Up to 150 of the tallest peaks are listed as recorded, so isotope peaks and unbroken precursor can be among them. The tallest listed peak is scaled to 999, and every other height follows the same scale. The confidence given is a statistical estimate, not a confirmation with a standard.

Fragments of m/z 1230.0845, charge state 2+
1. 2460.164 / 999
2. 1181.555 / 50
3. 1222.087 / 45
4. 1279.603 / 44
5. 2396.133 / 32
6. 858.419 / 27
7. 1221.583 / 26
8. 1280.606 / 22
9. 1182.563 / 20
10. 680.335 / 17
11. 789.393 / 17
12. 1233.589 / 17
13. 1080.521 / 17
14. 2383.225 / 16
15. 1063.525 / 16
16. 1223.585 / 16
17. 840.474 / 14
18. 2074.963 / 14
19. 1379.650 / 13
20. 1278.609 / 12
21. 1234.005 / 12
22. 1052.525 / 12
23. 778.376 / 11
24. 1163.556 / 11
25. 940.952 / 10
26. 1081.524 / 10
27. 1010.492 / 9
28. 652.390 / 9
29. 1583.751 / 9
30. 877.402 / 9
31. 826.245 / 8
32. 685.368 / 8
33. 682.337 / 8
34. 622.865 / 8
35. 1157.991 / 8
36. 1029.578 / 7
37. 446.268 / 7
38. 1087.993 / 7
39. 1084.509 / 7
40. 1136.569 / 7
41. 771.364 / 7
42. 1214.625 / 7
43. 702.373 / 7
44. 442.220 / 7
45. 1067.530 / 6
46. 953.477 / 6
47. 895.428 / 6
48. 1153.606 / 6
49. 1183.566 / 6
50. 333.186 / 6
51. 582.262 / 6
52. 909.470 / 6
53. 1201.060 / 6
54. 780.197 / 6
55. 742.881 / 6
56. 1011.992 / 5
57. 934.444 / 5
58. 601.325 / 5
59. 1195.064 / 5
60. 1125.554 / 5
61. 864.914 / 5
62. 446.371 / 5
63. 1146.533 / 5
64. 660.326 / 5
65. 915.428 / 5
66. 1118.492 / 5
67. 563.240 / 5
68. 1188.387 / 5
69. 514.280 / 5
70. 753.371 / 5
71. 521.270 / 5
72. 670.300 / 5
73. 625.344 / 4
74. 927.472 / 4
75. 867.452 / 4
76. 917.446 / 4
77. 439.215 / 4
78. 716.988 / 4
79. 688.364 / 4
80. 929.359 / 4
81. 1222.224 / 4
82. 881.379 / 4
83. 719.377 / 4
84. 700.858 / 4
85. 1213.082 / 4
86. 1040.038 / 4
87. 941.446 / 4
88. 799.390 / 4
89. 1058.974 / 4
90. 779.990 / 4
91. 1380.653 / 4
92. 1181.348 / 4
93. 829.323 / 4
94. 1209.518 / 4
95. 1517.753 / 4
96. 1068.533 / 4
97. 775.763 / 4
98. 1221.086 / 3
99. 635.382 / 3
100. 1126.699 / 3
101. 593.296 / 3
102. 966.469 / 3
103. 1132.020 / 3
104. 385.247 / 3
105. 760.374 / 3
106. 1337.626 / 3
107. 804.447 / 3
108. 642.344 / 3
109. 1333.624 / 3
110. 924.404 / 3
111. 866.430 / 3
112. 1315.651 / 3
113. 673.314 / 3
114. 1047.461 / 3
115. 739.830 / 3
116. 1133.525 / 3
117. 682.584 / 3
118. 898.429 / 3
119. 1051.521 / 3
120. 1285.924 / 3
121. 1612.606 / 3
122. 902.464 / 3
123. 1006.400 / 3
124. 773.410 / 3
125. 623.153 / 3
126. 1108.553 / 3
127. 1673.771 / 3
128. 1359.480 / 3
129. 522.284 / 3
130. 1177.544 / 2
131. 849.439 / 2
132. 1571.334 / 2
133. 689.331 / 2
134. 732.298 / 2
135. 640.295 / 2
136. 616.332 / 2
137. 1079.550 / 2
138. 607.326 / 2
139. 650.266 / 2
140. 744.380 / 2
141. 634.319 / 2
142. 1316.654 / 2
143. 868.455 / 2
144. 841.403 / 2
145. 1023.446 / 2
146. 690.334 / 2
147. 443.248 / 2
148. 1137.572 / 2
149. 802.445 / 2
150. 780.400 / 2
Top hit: ATLVESSTSGFTPGGGGSSVSM[+15.9949]IASR
Match confidence: about even
Precursor neutral mass: 2458.154 Da
Annotation:
333.19 y3
385.25 b4
446.27 y4
514.28 b5
582.26 y13-H2O++
593.30 y5
601.33 b6
680.34 y6
789.39 b8
858.42 b9-H2O
866.43 y8
877.40 y19-H2O++
915.43 b10-H2O
953.48 y9
1010.49 y10
1052.53 a11
1080.52 b11
1081.52 b11 iso1
1163.56 b12-H2O
1181.56 b12
1182.56 b12 iso1
1183.57 b12 iso2
1221.09 prec-H2O++
1221.58 prec-NH3++
1222.09 prec-NH3++ iso1
1278.61 b13
1315.65 y15-CH4SO
1316.65 y15-CH4SO iso1
1379.65 y15
1380.65 y15 iso1
1583.75 y17

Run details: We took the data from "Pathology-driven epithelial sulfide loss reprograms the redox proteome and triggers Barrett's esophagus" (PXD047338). This sample is of Homo sapiens origin. The sample: material: esophageal biopsy. Proteolytic enzyme: trypsin. Mass spectrometer used: timsTOF Pro 2.